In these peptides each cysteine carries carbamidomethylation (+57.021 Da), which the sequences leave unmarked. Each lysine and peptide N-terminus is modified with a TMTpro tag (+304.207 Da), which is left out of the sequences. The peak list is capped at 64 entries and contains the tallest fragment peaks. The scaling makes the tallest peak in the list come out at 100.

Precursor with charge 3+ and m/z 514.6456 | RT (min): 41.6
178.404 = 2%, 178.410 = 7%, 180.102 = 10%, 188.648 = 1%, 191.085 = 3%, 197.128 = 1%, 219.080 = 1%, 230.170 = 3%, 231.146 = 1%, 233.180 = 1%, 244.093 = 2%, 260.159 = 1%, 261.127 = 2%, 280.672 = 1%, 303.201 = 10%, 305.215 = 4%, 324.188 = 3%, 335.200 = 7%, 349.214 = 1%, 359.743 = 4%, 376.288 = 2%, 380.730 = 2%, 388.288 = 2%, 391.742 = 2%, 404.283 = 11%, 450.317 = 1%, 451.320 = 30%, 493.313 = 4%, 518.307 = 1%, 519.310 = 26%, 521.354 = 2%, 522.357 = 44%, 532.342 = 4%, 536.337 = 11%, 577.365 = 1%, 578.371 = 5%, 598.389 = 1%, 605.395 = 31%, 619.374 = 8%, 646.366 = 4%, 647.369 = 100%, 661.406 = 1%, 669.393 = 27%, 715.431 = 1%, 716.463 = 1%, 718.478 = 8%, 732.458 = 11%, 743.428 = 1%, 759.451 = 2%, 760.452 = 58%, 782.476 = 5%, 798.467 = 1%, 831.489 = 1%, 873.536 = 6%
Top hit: VDQIIM[+15.9949]AK (0.99)
Molecular formula: C56[13C]14H122N12[15N]4O19S | Mass error: +0.4 ppm | Matched intensity: 84% | Bonds covered: 7 of 7 | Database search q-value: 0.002 | Protein: T-complex protein 1 subunit theta (CCT8, P50990) | Position in protein: 521-528 | Taxon: Homo sapiens
What each peak is:
647.37  b3+
760.45  b4+
522.36  y2+
605.40  y3-CH4SO+
451.32  y1+
669.39  y3+
519.31  b2+
732.46  a4+
404.28  b1+
303.20  y3-CH4SO++
718.48  y4-CH4SO+
619.37  a3+
335.20  y3++
873.54  b5+
782.48  y4+
493.31  parent-CH4SO+++
305.22  tag ion
359.74  y4-CH4SO++
191.09  internal M[+15.9949]A-CO
261.13  internal IM[+15.9949]
376.29  a1+
244.09  internal DQ
391.74  y4++
219.08  internal M[+15.9949]A
743.43  b4-NH3+

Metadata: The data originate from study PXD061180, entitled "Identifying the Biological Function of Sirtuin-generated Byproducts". This sample is of Homo sapiens origin. Sample conditions: strain: HCT116; material: cell lysate; extract: soluble fraction after 48-58 °C heat gradient; multiplexed treatments: water control, O-acetyl-ADP-ribose, ADP-ribose, nicotinamide, NAD, AMP (1 mM each). Digestion enzyme: trypsin. The peptide ions were fragmented by HCD; the mass spectrometer was Orbitrap Fusion Lumos.